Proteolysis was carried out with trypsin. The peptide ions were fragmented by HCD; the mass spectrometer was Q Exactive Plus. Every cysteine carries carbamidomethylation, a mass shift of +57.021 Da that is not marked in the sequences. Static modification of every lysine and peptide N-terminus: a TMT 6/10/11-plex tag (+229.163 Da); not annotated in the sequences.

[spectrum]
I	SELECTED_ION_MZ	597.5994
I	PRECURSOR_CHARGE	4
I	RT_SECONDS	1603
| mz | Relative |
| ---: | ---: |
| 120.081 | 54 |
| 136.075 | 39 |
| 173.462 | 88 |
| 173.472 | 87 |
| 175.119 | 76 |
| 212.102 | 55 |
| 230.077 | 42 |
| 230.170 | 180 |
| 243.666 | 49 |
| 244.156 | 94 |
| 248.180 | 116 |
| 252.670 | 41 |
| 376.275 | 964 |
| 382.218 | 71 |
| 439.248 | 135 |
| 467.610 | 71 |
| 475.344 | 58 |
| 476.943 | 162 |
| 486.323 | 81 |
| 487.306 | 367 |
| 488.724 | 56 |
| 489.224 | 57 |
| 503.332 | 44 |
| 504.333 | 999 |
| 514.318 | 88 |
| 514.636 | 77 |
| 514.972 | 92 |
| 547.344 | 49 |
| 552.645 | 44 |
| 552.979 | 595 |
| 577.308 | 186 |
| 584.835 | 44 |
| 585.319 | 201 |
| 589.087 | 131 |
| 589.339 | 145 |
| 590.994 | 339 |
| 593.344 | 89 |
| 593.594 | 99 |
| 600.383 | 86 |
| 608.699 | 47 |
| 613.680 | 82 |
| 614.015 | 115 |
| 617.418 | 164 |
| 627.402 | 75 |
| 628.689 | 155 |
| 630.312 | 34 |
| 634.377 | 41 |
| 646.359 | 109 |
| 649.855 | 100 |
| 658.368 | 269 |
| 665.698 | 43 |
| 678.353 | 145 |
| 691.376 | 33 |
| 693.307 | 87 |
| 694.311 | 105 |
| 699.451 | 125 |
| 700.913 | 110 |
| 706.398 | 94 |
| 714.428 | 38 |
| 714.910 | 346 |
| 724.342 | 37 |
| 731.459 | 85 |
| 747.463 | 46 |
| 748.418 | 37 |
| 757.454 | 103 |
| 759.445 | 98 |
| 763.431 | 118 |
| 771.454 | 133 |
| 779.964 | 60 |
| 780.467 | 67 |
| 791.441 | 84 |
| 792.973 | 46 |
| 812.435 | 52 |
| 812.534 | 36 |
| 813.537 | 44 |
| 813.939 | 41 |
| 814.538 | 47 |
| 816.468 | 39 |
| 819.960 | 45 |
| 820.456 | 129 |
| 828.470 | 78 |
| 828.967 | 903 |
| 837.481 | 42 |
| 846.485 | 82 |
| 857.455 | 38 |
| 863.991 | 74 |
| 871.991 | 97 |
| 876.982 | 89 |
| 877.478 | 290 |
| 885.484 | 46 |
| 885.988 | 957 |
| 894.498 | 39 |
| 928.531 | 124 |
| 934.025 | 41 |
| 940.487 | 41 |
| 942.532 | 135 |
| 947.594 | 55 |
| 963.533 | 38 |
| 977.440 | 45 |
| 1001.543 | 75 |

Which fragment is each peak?
y1 (376.28); y2 (504.33); y2++ (252.67); y3 (617.42); y4 (731.46); y5 (846.49); b4 (763.43); b4++ (382.22); b9++ (658.37); b9+++ (439.25); b10++ (714.91); b10+++ (476.94); b11++ (771.45); b11+++ (514.64); b12++ (828.97); b12+++ (552.98); b13++ (885.99); b13+++ (590.99); b14++ (942.53); b14+++ (628.69); y2-H2O (486.32); y2-NH3 (487.31); y2-NH3++ (244.16); y4-NH3 (714.43); y5-H2O (828.47); b9-NH3++ (649.86); b10-NH3++ (706.40); b12-H2O++ (819.96); b12-NH3++ (820.46); b13-H2O++ (876.98); b13-NH3++ (877.48); prec-NH3++++ (593.34); DN internal (230.08); imm. Y (136.08); whole tag (230.17); b11+++ isotope (514.97); prec-NH3++++ isotope (593.59)

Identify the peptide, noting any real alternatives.
YRVDRPLGELIDNLQK
Confidence in the match: 0.99